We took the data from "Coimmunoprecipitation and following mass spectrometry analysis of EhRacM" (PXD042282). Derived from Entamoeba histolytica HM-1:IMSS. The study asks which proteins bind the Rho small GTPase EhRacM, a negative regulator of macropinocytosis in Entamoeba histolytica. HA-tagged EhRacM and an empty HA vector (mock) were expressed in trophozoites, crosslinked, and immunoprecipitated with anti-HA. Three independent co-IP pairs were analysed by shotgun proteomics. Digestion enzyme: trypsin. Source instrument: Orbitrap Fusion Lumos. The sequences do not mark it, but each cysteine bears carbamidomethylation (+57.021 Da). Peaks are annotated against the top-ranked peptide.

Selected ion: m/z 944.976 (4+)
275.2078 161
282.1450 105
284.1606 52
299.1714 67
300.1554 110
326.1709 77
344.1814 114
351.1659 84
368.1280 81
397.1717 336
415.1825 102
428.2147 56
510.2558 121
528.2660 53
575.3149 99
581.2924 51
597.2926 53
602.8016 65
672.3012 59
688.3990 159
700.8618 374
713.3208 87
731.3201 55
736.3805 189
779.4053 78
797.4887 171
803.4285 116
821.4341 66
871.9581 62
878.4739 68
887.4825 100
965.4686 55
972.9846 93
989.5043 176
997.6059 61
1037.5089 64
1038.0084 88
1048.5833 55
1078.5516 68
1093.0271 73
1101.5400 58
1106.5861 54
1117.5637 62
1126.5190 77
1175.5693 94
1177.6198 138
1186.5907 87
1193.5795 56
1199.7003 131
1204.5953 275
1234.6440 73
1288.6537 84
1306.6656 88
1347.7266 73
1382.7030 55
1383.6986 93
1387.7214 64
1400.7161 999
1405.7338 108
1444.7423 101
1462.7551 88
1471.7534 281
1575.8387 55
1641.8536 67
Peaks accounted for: 275.2078 y2, 575.3149 y5, 688.3990 y6, 803.4285 y7, 989.5043 y8, 1117.5637 y9, 1204.5953 y10, 602.8016 y10^2, 1400.7161 y12, 700.8618 y12^2, 1471.7534 y13, 736.3805 y13^2, 1641.8536 y15, 821.4341 y15^2, 871.9581 y16^2, 972.9846 y18^2, 1037.5089 y19^2, 1101.5400 y20^2, 1186.5907 y22^2, 300.1554 b3, 415.1825 b4, 528.2660 b5, 1193.5795 b11, 597.2926 b11^2, 1306.6656 b12, 1405.7338 b13, 1462.7551 b14, 1575.8387 b15, 1382.7030 y12-H2O, 1383.6986 y12-NH3, 1093.0271 y20-NH3^2, 282.1450 b3-H2O, 397.1717 b4-H2O, 510.2558 b5-H2O, 581.2924 b6-H2O, 1175.5693 b11-H2O, 1288.6537 b12-H2O, 1387.7214 b13-H2O, 1444.7423 b14-H2O, 284.1606 PVS internal, 299.1714 GIQ internal, 326.1709 TEI-H2O internal, 344.1814 TEI internal, 428.2147 GIQE internal, 713.3208 PVSQWD internal, 1038.0084 y19^2 13C
Interpretation: EVADLATEIHNLVGIQESDTGLAPVSQWDLNADKK
Assignment confidence: 0.99
Runners-up: -
Modifications: none; Molecular formula: C164H262N44O58; Explained intensity: 80%; Cleavages seen: 21 of 34; Precursor neutral mass: 3775.875 Da